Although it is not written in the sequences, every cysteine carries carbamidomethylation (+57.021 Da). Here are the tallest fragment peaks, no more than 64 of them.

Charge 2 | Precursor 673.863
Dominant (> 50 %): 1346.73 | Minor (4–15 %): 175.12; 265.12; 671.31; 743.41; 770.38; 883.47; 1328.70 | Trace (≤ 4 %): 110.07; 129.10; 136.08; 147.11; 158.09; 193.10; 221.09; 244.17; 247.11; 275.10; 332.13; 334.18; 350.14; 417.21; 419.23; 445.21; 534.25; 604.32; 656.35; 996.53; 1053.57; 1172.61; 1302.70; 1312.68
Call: GYLNRPGLTAER [very likely, 90%]
Modifications: none
Share of listed intensity explained: 70%
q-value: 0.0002
Protein match: Tyrocidine synthase 3 (tycC3, A0ABY3YY77)
Position in protein: 2876-2887
Species: Streptomyces rimosus
Neutral mass: 1345.711 Da
Peak labels: 136.08 -> immonium Y, 158.09 -> y1-NH3, 175.12 -> y1, 193.10 -> a2, 221.09 -> b2, 334.18 -> b3, 604.32 -> b5, 743.41 -> y7, 996.53 -> y9-NH3, 1172.61 -> b11, 1346.73 -> parent

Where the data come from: Material from Streptomyces rimosus subsp. rimosus was analysed. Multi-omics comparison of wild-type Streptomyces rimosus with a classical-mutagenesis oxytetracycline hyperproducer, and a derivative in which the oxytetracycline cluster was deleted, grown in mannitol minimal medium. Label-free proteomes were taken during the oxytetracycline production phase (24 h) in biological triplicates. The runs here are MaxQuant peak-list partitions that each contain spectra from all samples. The sample: material: cells. Digest: trypsin. Measurements were performed with Q Exactive HF as the instrument. Where isotope peaks gave a fragment's charge, it was converted to its singly charged m/z.